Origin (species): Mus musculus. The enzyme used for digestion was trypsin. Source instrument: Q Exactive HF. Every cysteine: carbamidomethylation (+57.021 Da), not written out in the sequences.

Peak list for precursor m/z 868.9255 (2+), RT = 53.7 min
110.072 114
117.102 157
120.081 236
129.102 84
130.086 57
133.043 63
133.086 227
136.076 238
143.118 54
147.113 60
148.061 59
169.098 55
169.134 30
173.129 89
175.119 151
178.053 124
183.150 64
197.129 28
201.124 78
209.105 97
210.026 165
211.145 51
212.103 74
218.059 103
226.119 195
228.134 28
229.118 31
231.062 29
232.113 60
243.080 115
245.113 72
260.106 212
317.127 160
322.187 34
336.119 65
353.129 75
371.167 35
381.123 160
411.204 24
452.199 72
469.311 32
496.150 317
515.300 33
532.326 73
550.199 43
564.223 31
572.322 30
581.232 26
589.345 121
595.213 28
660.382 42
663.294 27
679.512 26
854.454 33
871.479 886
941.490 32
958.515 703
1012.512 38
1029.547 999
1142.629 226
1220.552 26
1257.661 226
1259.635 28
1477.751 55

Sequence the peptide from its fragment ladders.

The precursor m/z of 868.9255 at charge 2+ translates to a neutral mass of 1735.836 Da.

y ladder, starting at 19.018 for water plus a proton, read from the C-terminus:
y1 175.119: +156.101 = R
y2 322.187: +147.068 = F
y4 532.326: +210.139 = maybe L/I + P; order not shown
y5 589.345: +57.019 = G
y6 660.382: +71.037 = A
y8 871.479: +211.097 = maybe N + P; order not shown
y9 958.515: +87.036 = S
y10 1029.547: +71.032 = A
y11 1142.629: +113.082 = L/I
y12 1257.661: +115.032 = D
y14 1477.751: +220.090 = maybe G + Y; order not shown
MH+ exceeds the last y ion by 259.09, corresponding to maybe C(+57.02) + V, or M + Q; order not shown

From a start of one proton (1.007), the b ions read from the N-terminal end:
b2 260.106: +259.099 = maybe C(+57.02) + V, or M + Q; order not shown
b3 317.127: +57.021 = G
b5 595.213: +278.086 = maybe D + Y, or M + M(+15.99); order not shown

b 317.127 plus y 1257.661 differs from the neutral mass plus two protons by 163.06 = Y

What the steps support is {259.099}GYDLAS{211.097}AG{210.139}FR; they leave the rest open. Any L could be I.

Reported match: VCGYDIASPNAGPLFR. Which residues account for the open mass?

259.099: VC[Carbamidomethyl], 259.099 by calculation
211.097: PN, 211.096 by calculation
210.139: PL, 210.137 by calculation
Peptide mass: 1735.835 Da (calculated).

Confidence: 99%
Interpreted peaks:
- 1029.547: y10
- 871.479: y8
- 958.515: y9
- 496.150: internal CGYD
- 136.076: immonium Y
- 120.081: immonium F
- 1257.661: y12
- 1142.629: y11
- 260.106: b2
- 226.119: internal AGP
- 317.127: b3
- 381.123: internal CGY
- 175.119: y1
- 589.345: y5
- 218.059: internal CG
- 201.124: internal DI-CO
- 212.103: internal PN
- 532.326: y4
- 336.119: internal GYD
- 183.150: internal PL-CO
- 133.043: immonium C(cam)
- 232.113: a2
- 1477.751: y14
- 211.145: internal PL
- 660.382: y6
- 1012.512: y10-NH3
- 322.187: y2
- 854.454: y8-NH3
- 515.300: y4-NH3
- 941.490: y9-NH3
- 229.118: internal DI
- 572.322: y5-NH3
- 595.213: b5